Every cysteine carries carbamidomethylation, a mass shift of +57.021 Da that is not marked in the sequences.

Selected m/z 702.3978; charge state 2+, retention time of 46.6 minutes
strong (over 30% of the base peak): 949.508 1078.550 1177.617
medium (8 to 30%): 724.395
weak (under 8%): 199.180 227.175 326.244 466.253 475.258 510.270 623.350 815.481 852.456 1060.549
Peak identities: y8 = 949.508; y10 = 1177.617; y9 = 1078.550; y6 = 724.395; y8(2+) = 475.258; b2 = 227.175; y9-H2O = 1060.549; a2 = 199.180; y8-H2O(2+) = 466.253; y5 = 623.350; y4 = 510.270; b3 = 326.244; y7 = 852.456
Sequence: ILVEPQTLTFSR (99%)
Theoretical neutral mass: 1402.7820 Da; Precursor error: -0.7 ppm; Cleavages seen: 7 of 11; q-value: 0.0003; Precursor neutral mass: 1402.781 Da

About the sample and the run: Digest: trypsin. The mass spectrometer was Q Exactive.